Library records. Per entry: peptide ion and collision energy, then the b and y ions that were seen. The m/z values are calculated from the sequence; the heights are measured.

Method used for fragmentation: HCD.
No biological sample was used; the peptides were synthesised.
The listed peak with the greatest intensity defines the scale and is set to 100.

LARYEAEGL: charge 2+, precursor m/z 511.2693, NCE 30
132.102 65.0 [y(1)]
185.128 6.0 [b(2)]
189.123 100.0 [y(2)]
317.171 1.0 [b(5)^2]
318.166 4.0 [y(3)]
341.230 7.0 [b(3)]
352.690 7.0 [b(6)^2]
389.203 2.0 [y(4)]
417.211 5.0 [b(7)^2]
445.722 7.0 [b(8)^2]
504.293 3.0 [b(4)]
633.336 29.0 [b(5)]
704.373 43.0 [b(6)]
833.415 99.0 [b(7)]
837.410 5.0 [y(7)]
890.437 58.0 [b(8)]
908.447 7.0 [y(8)]

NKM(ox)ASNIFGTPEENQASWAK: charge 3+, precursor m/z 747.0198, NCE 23
147.113 3.0 [y(1)]
218.150 4.0 [y(2)]
388.192 4.0 [b(7)^2]
390.181 2.0 [b(3)]
404.229 4.0 [y(3)]
461.218 1.0 [b(4)]
461.726 6.0 [b(8)^2]
467.225 2.0 [y(8)^2]
490.237 10.0 [b(9)^2]
491.261 6.0 [y(4)]
531.746 3.0 [y(9)^2]
540.761 17.0 [b(10)^2]
562.298 5.0 [y(5)]
580.273 100.0 [y(10)^2]
630.796 10.0 [y(11)^2]
659.307 3.0 [y(12)^2]
662.293 6.0 [b(6)]
690.357 4.0 [y(6)]
718.330 2.0 [b(13)^2]
732.841 4.0 [y(13)^2]
775.377 30.0 [b(7)]
804.400 6.0 [y(7)]
839.380 2.0 [b(15)^2]
874.899 2.0 [b(16)^2]
918.415 1.0 [b(17)^2]
922.445 12.0 [b(8)]
933.442 9.0 [y(8)]
979.467 9.0 [b(9)]
1046.973 1.0 [b(19)^2]
1062.485 10.0 [y(9)]
1080.514 27.0 [b(10)]
1159.538 57.0 [y(10)]
1260.585 2.0 [y(11)]
1317.607 8.0 [y(12)]

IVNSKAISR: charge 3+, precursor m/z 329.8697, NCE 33
175.119 18.0 [y(1)]
213.160 3.0 [b(2)]
262.151 17.0 [y(2)]
287.687 7.0 [y(5)^2]
331.203 10.0 [y(6)^2]
375.235 30.0 [y(3)]
388.225 14.0 [y(7)^2]
437.759 4.0 [y(8)^2]
446.272 100.0 [y(4)]
574.367 27.0 [y(5)]
661.399 37.0 [y(6)]
775.442 17.0 [y(7)]

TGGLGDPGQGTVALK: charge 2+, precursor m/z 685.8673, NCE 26
147.113 5.0 [y(1)]
159.076 2.0 [b(2)]
216.098 22.0 [b(3)]
260.197 4.0 [y(2)]
329.182 12.0 [b(4)]
331.234 6.0 [y(3)]
386.203 4.0 [b(5)]
430.302 3.0 [y(4)]
435.756 9.0 [y(9)^2]
493.269 2.0 [y(10)^2]
501.230 36.0 [b(6)]
521.780 1.0 [y(11)^2]
531.350 1.0 [y(5)]
578.322 4.0 [y(12)^2]
588.372 8.0 [y(6)]
606.833 6.0 [y(13)^2]
635.344 2.0 [y(14)^2]
655.305 1.0 [b(8)]
716.430 2.0 [y(7)]
773.452 5.0 [y(8)]
783.363 3.0 [b(9)]
870.504 100.0 [y(9)]
985.531 11.0 [y(10)]
1040.501 2.0 [b(12)]
1042.553 32.0 [y(11)]
1111.538 2.0 [b(13)]
1155.637 1.0 [y(12)]
1224.622 1.0 [b(14)]

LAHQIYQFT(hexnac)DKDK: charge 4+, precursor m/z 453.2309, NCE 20
147.113 34.0 [y(1)]
185.128 40.0 [b(2)]
195.621 18.0 [y(3)^2]
262.140 6.0 [y(2)]
322.187 49.0 [b(3)]
363.700 33.0 [b(6)^2]
390.235 24.0 [y(3)]
427.730 93.0 [b(7)^2]
450.246 34.0 [b(4)]
501.264 27.0 [b(8)^2]
505.262 43.0 [y(4)]
542.761 37.0 [y(7)^2]
563.330 100.0 [b(5)]
566.277 42.0 [y(12)^3]
624.293 21.0 [y(8)^2]
726.393 62.0 [b(6)]
854.452 53.0 [b(7)]
1001.520 6.0 [b(8)]